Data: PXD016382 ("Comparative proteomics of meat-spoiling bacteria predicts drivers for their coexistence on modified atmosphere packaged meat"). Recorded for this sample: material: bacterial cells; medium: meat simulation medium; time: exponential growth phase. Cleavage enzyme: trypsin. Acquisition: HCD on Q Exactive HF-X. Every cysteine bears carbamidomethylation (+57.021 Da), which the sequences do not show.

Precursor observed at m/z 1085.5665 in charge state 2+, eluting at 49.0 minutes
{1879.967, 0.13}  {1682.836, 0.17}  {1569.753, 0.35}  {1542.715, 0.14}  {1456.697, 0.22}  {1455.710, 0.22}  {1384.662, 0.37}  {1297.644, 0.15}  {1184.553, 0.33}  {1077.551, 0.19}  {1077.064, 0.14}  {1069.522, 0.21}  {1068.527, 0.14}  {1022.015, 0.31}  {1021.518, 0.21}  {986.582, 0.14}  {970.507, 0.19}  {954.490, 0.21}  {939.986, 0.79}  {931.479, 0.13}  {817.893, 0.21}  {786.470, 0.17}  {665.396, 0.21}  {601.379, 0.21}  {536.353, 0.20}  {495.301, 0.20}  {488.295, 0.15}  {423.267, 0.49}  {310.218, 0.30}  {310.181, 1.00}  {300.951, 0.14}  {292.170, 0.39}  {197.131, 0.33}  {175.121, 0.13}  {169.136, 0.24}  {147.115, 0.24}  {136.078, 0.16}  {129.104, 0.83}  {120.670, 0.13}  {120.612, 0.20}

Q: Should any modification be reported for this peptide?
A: Modifications to report: none.

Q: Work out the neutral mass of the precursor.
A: 2169.118 Da, obtained as 2 × (m/z − 1.00728).

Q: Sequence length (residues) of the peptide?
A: 19 residues in total.

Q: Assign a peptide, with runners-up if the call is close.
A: KYPVLNASIDDSSDEIIYK, 0.99

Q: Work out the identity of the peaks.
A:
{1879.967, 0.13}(?)  {1682.836, 0.17}(y15+)  {1569.753, 0.35}(y14+)  {1542.715, 0.14}(?)  {1456.697, 0.22}(?)  {1455.710, 0.22}(y13+)  {1384.662, 0.37}(y12+)  {1297.644, 0.15}(y11+)  {1184.553, 0.33}(y10+)  {1077.551, 0.19}(?)  {1077.064, 0.14}(?)  {1069.522, 0.21}(y9+)  {1068.527, 0.14}(?)  {1022.015, 0.31}(y18++ isotope)  {1021.518, 0.21}(y18++)  {986.582, 0.14}(b9+)  {970.507, 0.19}(?)  {954.490, 0.21}(y8+)  {939.986, 0.79}(y17++)  {931.479, 0.13}(y17-NH3++)  {817.893, 0.21}(b15++)  {786.470, 0.17}(b7+)  {665.396, 0.21}(y5+)  {601.379, 0.21}(b5+)  {536.353, 0.20}(y4+)  {495.301, 0.20}(int PVLNA)  {488.295, 0.15}(b4+)  {423.267, 0.49}(y3+)  {310.218, 0.30}(int PVL)  {310.181, 1.00}(y2+)  {300.951, 0.14}(?)  {292.170, 0.39}(b2+)  {197.131, 0.33}(int PV)  {175.121, 0.13}(?)  {169.136, 0.24}(int PV-CO)  {147.115, 0.24}(y1+)  {136.078, 0.16}(immonium Y)  {129.104, 0.83}(y1-H2O+)  {120.670, 0.13}(?)  {120.612, 0.20}(?)

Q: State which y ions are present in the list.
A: y1, y2, y3, y4, y5, y8, y9, y10, y11, y12, y13, y14, y15, y17 and y18.

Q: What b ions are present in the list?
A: b2, b4, b5, b7, b9 and b15.

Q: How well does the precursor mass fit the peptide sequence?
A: Theoretical m/z = 1085.5493, thus error = +15.8 ppm.

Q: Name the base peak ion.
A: The ion y2+ accounts for m/z 310.181: the last 2 residues (YK), charge 1+.